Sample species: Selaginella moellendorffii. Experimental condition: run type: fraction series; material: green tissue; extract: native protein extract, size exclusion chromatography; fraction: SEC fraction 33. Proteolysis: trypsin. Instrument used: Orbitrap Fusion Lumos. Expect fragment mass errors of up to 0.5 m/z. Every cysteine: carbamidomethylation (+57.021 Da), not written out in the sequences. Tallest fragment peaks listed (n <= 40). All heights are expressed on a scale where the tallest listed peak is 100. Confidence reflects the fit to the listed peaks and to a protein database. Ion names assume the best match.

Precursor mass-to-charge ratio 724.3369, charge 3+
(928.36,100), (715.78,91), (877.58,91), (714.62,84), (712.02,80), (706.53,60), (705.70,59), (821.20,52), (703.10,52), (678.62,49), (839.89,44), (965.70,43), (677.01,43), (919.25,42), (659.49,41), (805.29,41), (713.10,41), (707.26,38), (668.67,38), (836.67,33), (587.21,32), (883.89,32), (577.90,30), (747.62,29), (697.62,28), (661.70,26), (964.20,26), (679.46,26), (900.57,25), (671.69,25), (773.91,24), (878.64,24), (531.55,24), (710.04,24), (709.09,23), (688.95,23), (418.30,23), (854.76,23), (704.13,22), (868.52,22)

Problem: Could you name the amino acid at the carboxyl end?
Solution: Residue: arginine (R).

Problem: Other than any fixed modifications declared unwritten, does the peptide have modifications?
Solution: No, none.

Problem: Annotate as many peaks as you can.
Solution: 418.30: y4, 531.55: y5, 678.62: y6, 836.67: y8, 705.70: y12 2+, 587.21: b11 2+, 668.67: b12 2+, 712.02: b13 2+, 747.62: b14 2+, 821.20: b15 2+, 877.58: b16 2+, 928.36: b17 2+, 868.52: b16-H2O 2+, 679.46: y6 13C

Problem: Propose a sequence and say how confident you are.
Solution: RDSGCAGGFYTYSAFITAAR
Confidence in the match: almost certain